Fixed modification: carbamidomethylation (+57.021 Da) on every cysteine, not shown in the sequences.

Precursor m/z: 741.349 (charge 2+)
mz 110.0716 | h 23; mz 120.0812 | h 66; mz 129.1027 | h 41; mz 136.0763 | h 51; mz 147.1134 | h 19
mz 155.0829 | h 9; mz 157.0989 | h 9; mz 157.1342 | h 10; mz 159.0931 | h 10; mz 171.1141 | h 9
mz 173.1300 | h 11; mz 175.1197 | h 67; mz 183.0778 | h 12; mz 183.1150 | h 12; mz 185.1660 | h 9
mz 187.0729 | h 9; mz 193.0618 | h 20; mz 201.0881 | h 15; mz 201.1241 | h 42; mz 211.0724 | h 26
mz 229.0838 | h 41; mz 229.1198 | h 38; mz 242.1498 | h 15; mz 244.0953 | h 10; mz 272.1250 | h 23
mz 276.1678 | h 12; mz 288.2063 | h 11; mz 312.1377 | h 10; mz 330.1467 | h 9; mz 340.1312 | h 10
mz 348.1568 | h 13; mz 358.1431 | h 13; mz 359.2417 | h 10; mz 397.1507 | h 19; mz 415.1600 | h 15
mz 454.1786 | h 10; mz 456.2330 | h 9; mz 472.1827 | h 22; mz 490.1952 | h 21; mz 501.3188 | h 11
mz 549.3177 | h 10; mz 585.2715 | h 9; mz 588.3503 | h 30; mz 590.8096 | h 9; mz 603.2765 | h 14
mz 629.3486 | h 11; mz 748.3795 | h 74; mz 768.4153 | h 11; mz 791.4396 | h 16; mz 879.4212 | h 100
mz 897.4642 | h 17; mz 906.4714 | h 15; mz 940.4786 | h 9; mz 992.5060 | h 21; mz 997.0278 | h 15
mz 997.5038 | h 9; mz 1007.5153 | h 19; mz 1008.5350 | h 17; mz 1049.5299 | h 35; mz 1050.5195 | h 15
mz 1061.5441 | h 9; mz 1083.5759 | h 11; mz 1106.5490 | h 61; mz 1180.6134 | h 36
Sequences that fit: {"[+42.0106]-EGFGGLMCSAAAIR": "speculative"}
Fragment ions:
ion	m/z
y1	175.1197
y2	288.2063
y3	359.2417
y5	501.3188
y6	588.3503
y7	748.3795
y8	879.4212
y9	992.5060
y10	1049.5299
y11	1106.5490
b2	229.0838
b5	490.1952
b6	603.2765
b2-H2O	211.0724
b3-H2O	358.1431
b4-H2O	415.1600
b5-H2O	472.1827
b6-H2O	585.2715
a2	201.0881
a3	348.1568
int. GL	171.1141
imm(F)	120.0812

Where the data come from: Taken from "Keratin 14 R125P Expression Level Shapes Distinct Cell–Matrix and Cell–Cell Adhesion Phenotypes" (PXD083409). The sample was obtained from Homo sapiens. Experimental condition: material: integrin adhesion complexes from keratinocytes; time: 72 h culture; extract: DTBP-crosslinked integrin adhesion complex isolation, in-gel trypsin digestion. Digest: trypsin. MS instrument: Q Exactive HF.